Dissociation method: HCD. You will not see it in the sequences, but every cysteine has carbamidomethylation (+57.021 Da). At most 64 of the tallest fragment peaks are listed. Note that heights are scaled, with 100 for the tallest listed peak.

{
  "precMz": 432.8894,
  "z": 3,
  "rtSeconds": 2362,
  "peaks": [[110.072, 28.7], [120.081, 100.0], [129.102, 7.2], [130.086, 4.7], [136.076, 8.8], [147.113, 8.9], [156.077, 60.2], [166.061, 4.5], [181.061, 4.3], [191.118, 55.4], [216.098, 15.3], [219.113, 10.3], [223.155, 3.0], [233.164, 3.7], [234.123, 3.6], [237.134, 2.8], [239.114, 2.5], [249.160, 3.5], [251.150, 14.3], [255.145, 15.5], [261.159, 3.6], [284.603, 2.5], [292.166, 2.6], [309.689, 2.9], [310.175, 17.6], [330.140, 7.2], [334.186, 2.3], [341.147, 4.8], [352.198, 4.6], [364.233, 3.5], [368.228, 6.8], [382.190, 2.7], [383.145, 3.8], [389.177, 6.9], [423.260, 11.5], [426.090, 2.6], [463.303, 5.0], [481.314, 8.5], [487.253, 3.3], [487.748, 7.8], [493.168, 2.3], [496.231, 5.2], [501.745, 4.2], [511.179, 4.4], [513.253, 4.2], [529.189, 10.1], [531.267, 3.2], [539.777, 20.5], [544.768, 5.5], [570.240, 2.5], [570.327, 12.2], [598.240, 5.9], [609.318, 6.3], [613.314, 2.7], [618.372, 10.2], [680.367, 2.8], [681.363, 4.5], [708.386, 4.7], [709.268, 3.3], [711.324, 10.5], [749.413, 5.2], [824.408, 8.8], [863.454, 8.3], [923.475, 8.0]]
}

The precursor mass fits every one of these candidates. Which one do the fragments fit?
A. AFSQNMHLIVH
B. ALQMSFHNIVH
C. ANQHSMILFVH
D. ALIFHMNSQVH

A.

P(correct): 0.99
Interpreted peaks:
m/z 156.077: y1
m/z 255.145: y2
m/z 368.228: y3
m/z 481.314: y4
m/z 618.372: y5
m/z 309.689: y5(2+)
m/z 749.413: y6
m/z 863.454: y7
m/z 539.777: y9(2+)
m/z 613.314: y10(2+)
m/z 219.113: b2
m/z 237.134: y2-H2O
m/z 463.303: y4-H2O
m/z 487.748: y8-NH3(2+)
m/z 531.267: y9-NH3(2+)
m/z 191.118: a2
m/z 216.098: int(SQ)
m/z 223.155: int(HL-CO)
m/z 251.150: int(HL)
m/z 330.140: int(SQN)
m/z 364.233: int(HLI)
m/z 382.190: int(MHL)
m/z 496.231: int(NMHL)
m/z 110.072: imm H
m/z 120.081: imm F